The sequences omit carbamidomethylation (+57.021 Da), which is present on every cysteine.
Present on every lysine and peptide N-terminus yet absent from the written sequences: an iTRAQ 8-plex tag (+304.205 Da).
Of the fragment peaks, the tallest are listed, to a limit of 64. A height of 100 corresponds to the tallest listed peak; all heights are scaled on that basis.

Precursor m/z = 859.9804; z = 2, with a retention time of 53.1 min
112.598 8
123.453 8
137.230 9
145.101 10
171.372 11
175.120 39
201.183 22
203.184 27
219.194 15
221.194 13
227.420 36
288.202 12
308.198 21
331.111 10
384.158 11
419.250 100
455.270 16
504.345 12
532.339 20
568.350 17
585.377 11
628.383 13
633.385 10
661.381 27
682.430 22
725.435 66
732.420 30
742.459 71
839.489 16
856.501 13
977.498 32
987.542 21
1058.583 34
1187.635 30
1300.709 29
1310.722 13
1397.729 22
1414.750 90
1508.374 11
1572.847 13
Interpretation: NLEAMNPPLFLR
Confidence: 99%
Alternative assignments: none close
Chemical formula: C71[13C]7H127N20[15N]O20S
Theoretical neutral mass: 1717.9492 Da
Precursor mass error: -1.7 ppm
Intensity explained: 71%
Backbone bonds with an ion: 8 of 11
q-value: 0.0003
Residues the ladder does not order: P7-F10
What each peak is: 175.120 -> y1 | 288.202 -> y2 | 308.198 -> PPL internal | 419.250 -> b1 | 504.345 -> a2 | 532.339 -> b2 | 568.350 -> PPLFL internal | 628.383 -> y5-NH3 | 633.385 -> a3 | 661.381 -> b3 | 725.435 -> y6-NH3 | 732.420 -> b4 | 742.459 -> y6 | 839.489 -> y7-NH3 | 856.501 -> y7 | 977.498 -> b6 | 987.542 -> y8 | 1058.583 -> y9 | 1187.635 -> y10 | 1300.709 -> y11 | 1414.750 -> b10-NH3

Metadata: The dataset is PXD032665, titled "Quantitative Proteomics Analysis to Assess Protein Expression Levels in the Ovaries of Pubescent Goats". The sample derives from Capra hircus. Sample conditions: strain: Anhui white goat; material: ovary; itraq mix: prepubertal and pubertal ovaries. The enzyme used for digestion was trypsin. Instrument used: Q Exactive HF.